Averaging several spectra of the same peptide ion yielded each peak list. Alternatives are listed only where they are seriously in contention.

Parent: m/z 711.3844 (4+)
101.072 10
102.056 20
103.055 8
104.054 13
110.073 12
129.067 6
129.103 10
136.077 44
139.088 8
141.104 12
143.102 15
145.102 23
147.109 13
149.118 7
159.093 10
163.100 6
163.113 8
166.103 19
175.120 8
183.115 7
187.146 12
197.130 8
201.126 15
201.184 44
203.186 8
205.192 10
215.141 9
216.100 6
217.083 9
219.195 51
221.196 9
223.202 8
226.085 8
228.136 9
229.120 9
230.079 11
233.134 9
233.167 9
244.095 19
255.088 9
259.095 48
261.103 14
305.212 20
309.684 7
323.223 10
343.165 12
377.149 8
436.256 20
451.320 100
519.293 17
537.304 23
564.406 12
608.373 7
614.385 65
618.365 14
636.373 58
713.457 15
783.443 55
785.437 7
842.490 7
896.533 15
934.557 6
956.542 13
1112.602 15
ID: (+304.21)-MTVFITDLNDFATINEVYK(+304.21)
Match probability: 99%
Could also be: none
Cleavages seen: 11 of 18
Protein match: Putative reactive intermediate deaminase TdcF (tdcF, P0AGL2)
Protein positions: 74-92
Protein's organism: Escherichia coli
Fragment ions: 102.06 immonium E; 104.05 immonium M; 136.08 immonium Y; 183.12 TV-H2O internal; 187.15 IT-CO internal; 197.13 IT-H2O internal; 201.13 TV internal; 215.14 IT internal; 216.10 NE-CO internal; 217.08 TD internal; 226.09 NE-H2O internal; 228.14 LN internal; 229.12 DL internal; 230.08 ND internal; 244.10 NE internal; 305.21 intact tag; 343.17 DLN internal; 377.15 NDF internal; 436.26 b1; 451.32 y1; 519.29 b2-H2O; 537.30 b2; 608.37 a3; 614.39 y2; 618.37 b3-H2O; 636.37 b3; 713.46 y3; 783.44 b4; 842.49 y4; 896.53 b5; 956.54 y5; 1112.60 b7

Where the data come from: Species sampled: Escherichia coli. Fragmentation used: HCD.